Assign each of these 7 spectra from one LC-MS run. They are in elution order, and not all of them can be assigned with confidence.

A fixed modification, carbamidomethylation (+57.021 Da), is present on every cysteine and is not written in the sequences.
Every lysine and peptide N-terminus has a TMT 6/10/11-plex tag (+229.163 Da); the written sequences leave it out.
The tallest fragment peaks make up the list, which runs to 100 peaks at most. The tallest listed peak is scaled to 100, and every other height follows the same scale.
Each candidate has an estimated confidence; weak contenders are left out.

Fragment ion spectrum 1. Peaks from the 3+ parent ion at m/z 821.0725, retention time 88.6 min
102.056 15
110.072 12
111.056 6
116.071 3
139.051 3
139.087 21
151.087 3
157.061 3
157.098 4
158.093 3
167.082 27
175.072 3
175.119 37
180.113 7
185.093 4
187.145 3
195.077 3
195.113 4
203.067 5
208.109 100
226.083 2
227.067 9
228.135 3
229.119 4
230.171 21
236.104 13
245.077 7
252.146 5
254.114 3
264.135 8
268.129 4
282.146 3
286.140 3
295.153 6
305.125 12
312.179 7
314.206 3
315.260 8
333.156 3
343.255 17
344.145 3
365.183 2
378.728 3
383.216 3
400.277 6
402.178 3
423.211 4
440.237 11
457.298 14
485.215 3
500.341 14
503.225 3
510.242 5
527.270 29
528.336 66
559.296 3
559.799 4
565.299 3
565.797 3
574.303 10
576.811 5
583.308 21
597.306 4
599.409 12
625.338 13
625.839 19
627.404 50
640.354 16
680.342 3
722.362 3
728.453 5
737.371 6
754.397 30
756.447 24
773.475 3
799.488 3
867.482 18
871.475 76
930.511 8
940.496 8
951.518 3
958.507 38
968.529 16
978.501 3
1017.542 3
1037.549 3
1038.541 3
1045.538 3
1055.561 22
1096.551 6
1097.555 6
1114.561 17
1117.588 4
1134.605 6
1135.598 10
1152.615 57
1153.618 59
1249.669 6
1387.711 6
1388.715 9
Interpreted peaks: y1 (175.119) | y2 (312.179) | y3 (383.216) | y4 (440.237) | y5 (527.270) | y6 (640.354) | y7 (754.397) | y8 (867.482) | y9 (968.529) | y10 (1055.561) | y11 (1152.615) | y11++ (576.811) | y12 (1249.669) | y12++ (625.338) | b1 (343.255) | b2 (400.277) | b3 (457.298) | b4 (528.336) | b5 (627.404) | b6 (756.447) | b7 (871.475) | b8 (958.507) | b9 (1045.538) | y1-NH3 (158.093) | y2-NH3 (295.153) | y4-NH3 (423.211) | y5-NH3 (510.242) | y7-NH3 (737.371) | y10-H2O (1037.549) | y10-NH3 (1038.541) | y11-H2O (1134.605) | y11-NH3 (1135.598) | b8-H2O (940.496) | b10-H3PO4 (1114.561) | a1 (315.260) | a4 (500.341) | a5 (599.409) | a6 (728.453) | a8 (930.511) | a9 (1017.542) | int. SS-H2O (157.061) | int. PS-CO (157.098) | int. PS-H2O (167.082) | int. SS (175.072) | int. PS (185.093) | int. PP (195.113) | int. DS (203.067) | int. ED-H2O (227.067) | int. LN (228.135) | int. VE (229.119) | int. ED (245.077) | int. PPS-H2O (264.135) | int. PST-H2O (268.129) | int. PPS (282.146) | int. PST (286.140) | int. VED (344.145) | immonium E (102.056) | immonium H (110.072) | whole tag (230.171) | y12++ isotope (625.839) | y11 isotope (1153.618)
Best hit: LGGAVEDSSS(+79.97)PPSTLNLSGAHR
How sure: confident, 98%
Mods: phosphorylation on S10
Elemental formula: C97[13C]4H167N29[15N]O39P
Calculated mass: 2460.1849 Da
Species: Mus musculus

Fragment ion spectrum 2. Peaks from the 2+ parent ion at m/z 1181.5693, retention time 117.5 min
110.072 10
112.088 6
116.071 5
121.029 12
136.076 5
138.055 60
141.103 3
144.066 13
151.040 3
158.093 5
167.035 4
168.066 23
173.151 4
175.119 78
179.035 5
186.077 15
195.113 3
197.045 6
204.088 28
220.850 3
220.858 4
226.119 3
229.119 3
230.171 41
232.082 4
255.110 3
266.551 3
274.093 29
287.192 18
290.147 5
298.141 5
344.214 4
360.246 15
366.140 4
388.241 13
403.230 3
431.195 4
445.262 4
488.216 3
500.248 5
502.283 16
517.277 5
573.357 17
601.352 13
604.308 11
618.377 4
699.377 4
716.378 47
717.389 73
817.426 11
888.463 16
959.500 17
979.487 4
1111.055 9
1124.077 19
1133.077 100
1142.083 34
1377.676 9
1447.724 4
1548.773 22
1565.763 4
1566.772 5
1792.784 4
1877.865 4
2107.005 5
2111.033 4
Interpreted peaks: y1 (175.119) | y2 (290.147) | y3 (403.230) | y4 (517.277) | y5 (604.308) | y6 (717.389) | y8 (979.487) | b1 (287.192) | b2 (388.241) | b3 (445.262) | b4 (502.283) | b5 (601.352) | b6 (716.378) | b7 (817.426) | b8 (888.463) | b9 (959.500) | y1-NH3 (158.093) | y4-NH3 (500.248) | y6-H2O (699.377) | y14-H3PO4 (1447.724) | y15-H3PO4 (1548.773) | a2 (360.246) | a5 (573.357) | int. DI (229.119) | immonium R-NH3 (112.088) | whole tag (230.171)
Best hit: GTGGVDTAATGS(+79.97)VFDISNLDR
How sure: tentative, 55%
Also possible: GTGGVDTAAT(+79.97)GSVFDISNLDR, tentative, 40%
The doubt is over which residue is modified.
Species: Mus musculus

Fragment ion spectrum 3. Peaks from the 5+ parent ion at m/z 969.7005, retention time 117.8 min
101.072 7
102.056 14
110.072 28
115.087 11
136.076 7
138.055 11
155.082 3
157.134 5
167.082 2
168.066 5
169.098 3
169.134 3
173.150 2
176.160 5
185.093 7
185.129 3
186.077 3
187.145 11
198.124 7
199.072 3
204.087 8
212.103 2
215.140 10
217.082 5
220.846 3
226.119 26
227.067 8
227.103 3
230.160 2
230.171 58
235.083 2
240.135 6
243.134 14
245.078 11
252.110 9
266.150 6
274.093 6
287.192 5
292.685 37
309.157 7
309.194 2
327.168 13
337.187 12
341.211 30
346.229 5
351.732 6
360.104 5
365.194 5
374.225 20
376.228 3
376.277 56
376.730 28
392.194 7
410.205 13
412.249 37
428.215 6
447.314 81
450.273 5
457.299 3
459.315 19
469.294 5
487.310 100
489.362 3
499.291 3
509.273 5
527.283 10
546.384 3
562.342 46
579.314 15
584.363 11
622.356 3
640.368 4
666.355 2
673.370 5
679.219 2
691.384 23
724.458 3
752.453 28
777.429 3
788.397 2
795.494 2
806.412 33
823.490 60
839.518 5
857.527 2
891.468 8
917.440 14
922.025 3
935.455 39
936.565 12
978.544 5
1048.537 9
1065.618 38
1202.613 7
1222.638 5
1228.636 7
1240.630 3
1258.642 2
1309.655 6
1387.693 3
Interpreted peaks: y1 (376.277) | y2 (447.314) | y3 (562.342) | y4 (691.384) | y5 (806.412) | y6 (935.455) | y7 (1048.537) | b1 (287.192) | b2 (374.225) | b3 (487.310) | b4 (584.363) | b6 (752.453) | b7 (823.490) | b9 (1065.618) | b17++ (978.544) | y4-H2O (673.370) | y4-H2O++ (337.187) | y5-H2O (788.397) | y6-H2O (917.440) | y19-H3PO4++ (1240.630) | b3-H2O (469.294) | a2 (346.229) | a3 (459.315) | a6 (724.458) | a7 (795.494) | int. AL-CO (157.134) | int. PA (169.098) | int. AL (185.129) | int. TI-CO (187.145) | int. PQ-CO (198.124) | int. ES-H2O (199.072) | int. NP (212.103) | int. TI (215.140) | int. ES (217.082) | int. PQ (226.119) | int. ED-H2O (227.067) | int. EP (227.103) | int. PAA (240.135) | int. LE (243.134) | int. ED (245.078) | int. HN (252.110) | int. PPA (266.150) | int. PQT-H2O (309.157) | int. PQT (327.168) | int. DED (360.104) | int. IHN (365.194) | int. PQTT (428.215) | int. PPAAL (450.273) | int. PQTTV (527.283) | int. PPAALE (579.314) | int. PQTTVI (640.368) | int. PVDGIK (839.518) | immonium Q (101.072) | immonium E (102.056) | immonium H (110.072) | whole tag (230.171)
Best hit: GSLPPAALEPQTTVIHNPVDGIKESSDS(+79.97)TNTTIEDEDAK
How sure: doubtful, 20%
Also possible: GSLPPAALEPQTTVIHNPVDGIKES(+79.97)SDSTNTTIEDEDAK, doubtful, 15%; GSLPPAALEPQTTVIHNPVDGIKESS(+79.97)DSTNTTIEDEDAK, doubtful, 15%; GSLPPAALEPQTTVIHNPVDGIKESSDSTNT(+79.97)TIEDEDAK, doubtful, 15%
The doubt is over which residue is modified.

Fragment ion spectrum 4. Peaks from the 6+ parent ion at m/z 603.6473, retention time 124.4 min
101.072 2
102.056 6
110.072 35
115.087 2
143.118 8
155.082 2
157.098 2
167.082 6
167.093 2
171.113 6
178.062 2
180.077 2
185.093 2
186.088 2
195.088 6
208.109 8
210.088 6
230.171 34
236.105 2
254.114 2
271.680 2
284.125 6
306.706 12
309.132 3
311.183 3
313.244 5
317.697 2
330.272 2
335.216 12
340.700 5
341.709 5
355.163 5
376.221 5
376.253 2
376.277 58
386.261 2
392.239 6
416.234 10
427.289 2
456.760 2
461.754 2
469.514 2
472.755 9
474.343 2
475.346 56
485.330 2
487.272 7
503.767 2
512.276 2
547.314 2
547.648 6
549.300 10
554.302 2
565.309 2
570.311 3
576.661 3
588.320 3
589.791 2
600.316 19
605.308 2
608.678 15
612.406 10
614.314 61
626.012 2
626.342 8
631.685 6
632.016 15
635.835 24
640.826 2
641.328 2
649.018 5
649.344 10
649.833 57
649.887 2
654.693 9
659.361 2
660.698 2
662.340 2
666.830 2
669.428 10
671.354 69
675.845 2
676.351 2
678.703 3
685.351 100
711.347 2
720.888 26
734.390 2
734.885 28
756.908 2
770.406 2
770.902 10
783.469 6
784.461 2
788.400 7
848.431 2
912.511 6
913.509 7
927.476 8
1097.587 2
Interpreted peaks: y1 (376.277) | y2 (475.346) | y3 (612.406) | y3++ (306.706) | y4 (669.428) | y4++ (335.216) | y5 (783.469) | y5++ (392.239) | y6 (912.511) | y6++ (456.760) | y8 (1097.587) | y8++ (549.300) | y11+++ (547.314) | y13+++ (608.678) | b2 (416.234) | b3 (487.272) | b4 (588.320) | b5 (659.361) | b6 (788.400) | b7++ (472.755) | b10++ (614.314) | b11++ (649.833) | b12++ (685.351) | b13++ (734.885) | b14++ (770.406) | b4-H2O (570.311) | b7-NH3 (927.476) | b8-H2O++ (512.276) | b10-H2O++ (605.308) | b11-H2O++ (640.826) | b12-H2O++ (676.351) | b16-H3PO4++ (848.431) | int. AV-CO (143.118) | int. PG (155.082) | int. PS-CO (157.098) | int. PS-H2O (167.082) | int. GH-CO (167.093) | int. AV (171.113) | int. PS (185.093) | int. AN (186.088) | int. GH (195.088) | int. PGE (284.125) | int. NGH (309.132) | int. RPG (311.183) | int. PGEA (355.163) | immonium Q (101.072) | immonium E (102.056) | immonium H (110.072) | whole tag (230.171) | b11-H2O++ isotope (641.328) | y6 isotope (913.509)
Best hit: GEATAERPGEAAVASS(+79.97)PSKANGQENGHVK
How sure: leaning, 75%
Also possible: GEATAERPGEAAVAS(+79.97)SPSKANGQENGHVK, doubtful, 20%
The doubt is over which residue is modified.
Species: Mus musculus

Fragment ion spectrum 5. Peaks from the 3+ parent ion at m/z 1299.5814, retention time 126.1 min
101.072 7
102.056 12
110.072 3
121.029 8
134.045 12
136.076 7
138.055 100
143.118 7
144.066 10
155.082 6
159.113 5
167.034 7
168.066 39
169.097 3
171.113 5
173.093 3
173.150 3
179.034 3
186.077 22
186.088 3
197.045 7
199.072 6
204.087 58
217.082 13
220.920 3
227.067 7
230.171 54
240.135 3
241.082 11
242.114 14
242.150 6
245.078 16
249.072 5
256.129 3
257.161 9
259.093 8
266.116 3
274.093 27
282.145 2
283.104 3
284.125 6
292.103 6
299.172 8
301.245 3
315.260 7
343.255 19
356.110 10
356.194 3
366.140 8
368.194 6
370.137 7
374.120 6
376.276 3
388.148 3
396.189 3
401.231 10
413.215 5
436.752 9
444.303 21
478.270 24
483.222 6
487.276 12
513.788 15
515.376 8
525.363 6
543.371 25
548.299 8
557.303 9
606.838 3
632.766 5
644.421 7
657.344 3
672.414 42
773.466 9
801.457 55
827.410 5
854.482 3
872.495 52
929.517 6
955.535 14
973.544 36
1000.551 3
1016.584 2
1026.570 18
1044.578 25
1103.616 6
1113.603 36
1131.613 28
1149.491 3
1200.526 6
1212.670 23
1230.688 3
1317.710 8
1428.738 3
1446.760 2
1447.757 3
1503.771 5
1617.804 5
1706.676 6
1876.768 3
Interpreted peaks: y1 (134.045) | y2 (249.072) | b1 (343.255) | b2 (444.303) | b3 (543.371) | b4 (672.414) | b5 (801.457) | b6 (872.495) | b7 (973.544) | b8 (1044.578) | b9 (1131.613) | b10 (1230.688) | b11 (1317.710) | b12 (1446.760) | b13 (1503.771) | b3-H2O (525.363) | b6-H2O (854.482) | b7-H2O (955.535) | b8-H2O (1026.570) | b9-H2O (1113.603) | b10-H2O (1212.670) | b12-H2O (1428.738) | a1 (315.260) | a3 (515.376) | a4 (644.421) | a5 (773.466) | a8 (1016.584) | a9 (1103.616) | int. GLQ (299.172) | int. DEE-H2O (356.110) | int. GGLQ (356.194) | int. DEE (374.120) | immonium Q (101.072) | immonium E (102.056) | whole tag (230.171) | b12 isotope (1447.757)
Best hit: LTVEEATASVSEGGGLQGISM(+15.99)KDS(+79.97)DEEDEEDD
How sure: tentative, 55%
Also possible: LTVEEATASVSEGGGLQGIS(+79.97)M(+15.99)KDSDEEDEEDD, tentative, 40%
The doubt is over which residue is modified.
Species: Mus musculus

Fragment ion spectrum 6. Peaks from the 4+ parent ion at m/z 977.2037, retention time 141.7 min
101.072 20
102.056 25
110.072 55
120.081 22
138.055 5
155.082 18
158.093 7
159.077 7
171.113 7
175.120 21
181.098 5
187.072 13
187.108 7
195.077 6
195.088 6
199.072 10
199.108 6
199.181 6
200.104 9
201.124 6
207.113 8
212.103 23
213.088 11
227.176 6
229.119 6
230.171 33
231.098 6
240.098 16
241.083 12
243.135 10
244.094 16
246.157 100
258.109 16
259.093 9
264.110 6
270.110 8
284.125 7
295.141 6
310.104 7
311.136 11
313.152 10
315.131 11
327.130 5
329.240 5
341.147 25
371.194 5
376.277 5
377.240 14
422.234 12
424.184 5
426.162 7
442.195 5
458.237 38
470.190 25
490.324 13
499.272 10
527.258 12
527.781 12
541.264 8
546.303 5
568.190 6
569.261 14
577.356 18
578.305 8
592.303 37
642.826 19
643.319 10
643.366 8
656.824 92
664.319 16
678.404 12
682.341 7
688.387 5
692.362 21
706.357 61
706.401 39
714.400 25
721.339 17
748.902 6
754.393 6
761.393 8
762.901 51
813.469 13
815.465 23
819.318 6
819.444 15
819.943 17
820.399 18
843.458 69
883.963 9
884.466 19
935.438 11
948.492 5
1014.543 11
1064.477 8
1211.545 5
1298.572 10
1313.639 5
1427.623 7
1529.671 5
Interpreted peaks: y1 (175.120) | y2 (246.157) | y3++ (181.098) | y4 (458.237) | y7 (819.318) | b1 (377.240) | b2 (490.324) | b3 (577.356) | b4 (706.401) | b5 (843.458) | b5++ (422.234) | b7++ (499.272) | b8++ (527.781) | b9++ (592.303) | b10++ (656.824) | b11++ (706.357) | b12++ (762.901) | b13++ (819.444) | b14++ (883.963) | y1-NH3 (158.093) | y5-H3PO4 (527.258) | y6-H3PO4 (664.319) | y7-H3PO4 (721.339) | y9-H3PO4 (935.438) | y10-H3PO4 (1064.477) | y11-H3PO4 (1211.545) | y12-H3PO4 (1298.572) | y13-H3PO4 (1427.623) | b4-H2O (688.387) | a4 (678.404) | a5 (815.465) | int. PG (155.082) | int. GE-CO (159.077) | int. GE (187.072) | int. GH (195.088) | int. LL-CO (199.181) | int. QA (200.104) | int. LS (201.124) | int. PGG (212.103) | int. PD (213.088) | int. LL (227.176) | int. EV (229.119) | int. TE (231.098) | int. EQ-H2O (240.098) | int. EE-H2O (241.083) | int. LE (243.135) | int. GGE (244.094) | int. EQ (258.109) | int. EE (259.093) | int. PDA (284.125) | int. AGAD (315.131) | int. PGGE (341.147) | int. LEQ (371.194) | int. PGGEE (470.190) | int. PGGEEV (569.261) | immonium Q (101.072) | immonium E (102.056) | immonium H (110.072) | immonium F (120.081) | whole tag (230.171) | b13++ isotope (819.943)
Best hit: FLSEHPGGEEVLLEQAGADATESFEDVGHS(+79.97)PDAR
How sure: confident, 99%
Mods: phosphorylation on S30
Elemental formula: C162[13C]4H251N43[15N]O63P
Calculated mass: 3904.7632 Da
Species: Mus musculus

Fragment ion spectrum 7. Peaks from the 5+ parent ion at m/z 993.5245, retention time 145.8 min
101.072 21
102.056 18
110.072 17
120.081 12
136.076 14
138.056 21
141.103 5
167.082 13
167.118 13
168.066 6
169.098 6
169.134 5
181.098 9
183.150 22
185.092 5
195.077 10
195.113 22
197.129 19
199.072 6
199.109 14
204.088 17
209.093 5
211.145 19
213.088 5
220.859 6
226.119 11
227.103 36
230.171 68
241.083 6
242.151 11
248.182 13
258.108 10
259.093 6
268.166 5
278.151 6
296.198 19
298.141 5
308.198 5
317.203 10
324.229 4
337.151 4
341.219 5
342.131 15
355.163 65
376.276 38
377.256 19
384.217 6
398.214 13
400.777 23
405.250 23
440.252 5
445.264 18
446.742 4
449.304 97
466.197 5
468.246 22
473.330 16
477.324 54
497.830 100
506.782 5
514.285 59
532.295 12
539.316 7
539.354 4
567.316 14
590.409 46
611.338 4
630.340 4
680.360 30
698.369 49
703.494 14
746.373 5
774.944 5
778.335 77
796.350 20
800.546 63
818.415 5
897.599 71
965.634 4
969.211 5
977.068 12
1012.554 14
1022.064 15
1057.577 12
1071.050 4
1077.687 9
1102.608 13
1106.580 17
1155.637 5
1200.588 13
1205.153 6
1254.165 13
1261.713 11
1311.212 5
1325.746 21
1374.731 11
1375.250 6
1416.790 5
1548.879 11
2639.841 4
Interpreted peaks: y1 (376.276) | y2 (477.324) | y3 (590.409) | y4 (703.494) | y5 (800.546) | y5++ (400.777) | y6 (897.599) | y6++ (449.304) | y7++ (497.830) | b1 (317.203) | b2 (445.264) | b5 (796.350) | b9 (1200.588) | b15++ (1071.050) | b16++ (1106.580) | b19++ (1254.165) | b21++ (1374.731) | y8-H3PO4 (1077.687) | y8-H3PO4++ (539.354) | b3-H3PO4 (514.285) | b4-H3PO4 (611.338) | b5-H3PO4 (698.369) | b5-H2O (778.335) | b9-H3PO4 (1102.608) | b15-H3PO4++ (1022.064) | b16-H3PO4++ (1057.577) | b18-H3PO4++ (1155.637) | b20-H3PO4++ (1261.713) | b21-H3PO4++ (1325.746) | int. AP-CO (141.103) | int. PS-H2O (167.082) | int. PP-CO (167.118) | int. AP (169.098) | int. PV-CO (169.134) | int. PL-CO (183.150) | int. PS (185.092) | int. PP (195.113) | int. PV (197.129) | int. PE-CO (199.109) | int. PE-H2O (209.093) | int. PL (211.145) | int. QP (226.119) | int. PE (227.103) | int. EE-H2O (241.083) | int. LQ (242.151) | int. EQ (258.108) | int. EE (259.093) | int. APV (268.166) | int. PVV (296.198) | int. PPL (308.198) | int. PLL (324.229) | int. QPE-H2O (337.151) | int. VLQ (341.219) | int. PED (342.131) | int. QPE (355.163) | int. PPPL (405.250) | int. LQPE (468.246) | int. PEQIV (567.316) | immonium Q (101.072) | immonium E (102.056) | whole tag (230.171)
Best hit: SQS(+79.97)PSPPPLPEDLEKAPVVLQPEQIVSEEET(+79.97)PPPLLTK
How sure: leaning, 65%
Also possible: SQSPS(+79.97)PPPLPEDLEKAPVVLQPEQIVSEEET(+79.97)PPPLLTK, doubtful, 30%
The doubt is over which residue is modified.
Species: Mus musculus

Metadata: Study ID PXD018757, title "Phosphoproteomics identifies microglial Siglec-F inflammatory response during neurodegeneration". Source species: Mus musculus. Recorded for this sample: method: TMT labelled, phosphopeptide enrichment, LC-MS/MS. The proteins underwent trypsin digestion. The fragments were produced by HCD.